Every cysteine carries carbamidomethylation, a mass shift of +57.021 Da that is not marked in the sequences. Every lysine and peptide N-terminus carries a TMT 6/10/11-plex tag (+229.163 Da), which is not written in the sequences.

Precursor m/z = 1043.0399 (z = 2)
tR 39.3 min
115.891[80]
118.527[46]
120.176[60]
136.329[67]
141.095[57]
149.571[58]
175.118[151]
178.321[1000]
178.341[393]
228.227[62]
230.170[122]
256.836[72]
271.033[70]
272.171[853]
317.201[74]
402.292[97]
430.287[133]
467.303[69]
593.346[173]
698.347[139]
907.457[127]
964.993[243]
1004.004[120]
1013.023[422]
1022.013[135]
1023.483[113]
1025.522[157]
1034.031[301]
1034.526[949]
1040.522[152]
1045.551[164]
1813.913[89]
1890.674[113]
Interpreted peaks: 175.118 y1, 230.170 cleaved tag, 272.171 y2, 317.201 b1, 402.292 a2, 430.287 b2, 593.346 b3, 698.347 y6, 907.457 b13²⁺, 1023.483 y8-NH3, 1034.031 precursor-H2O²⁺, 1034.526 precursor-NH3²⁺, 1040.522 y8, 1045.551 b7, 1813.913 b13
Sequences that fit:
* SLYHSVEWRPAEEPR - confident
PTMs: only the fixed ones; Theoretical neutral mass: 2084.0642 Da; Mass error: +0.5 ppm; Share of listed intensity explained: 53%; Bond coverage: 7 of 14; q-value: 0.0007; Protein: Procollagen galactosyltransferase 1 (COLGALT1, Q8NBJ5); Taxon: Homo sapiens; Measured neutral mass: 2084.065 Da

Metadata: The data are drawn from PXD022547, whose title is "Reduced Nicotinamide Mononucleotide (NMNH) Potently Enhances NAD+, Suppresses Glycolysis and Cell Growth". The sample derives from Homo sapiens. Proteins extracted in 8 M urea, reduced, alkylated, trypsin digested 14 h, TMT sixplex labelled, pooled, desalted, HPLC fractionated; nano-LC-MS/MS on Orbitrap Fusion Lumos in data-dependent acquisition. Conditions of this sample: material: cultured cells. Digested with trypsin. Precursors were fragmented using HCD; instrument: Orbitrap Fusion Lumos.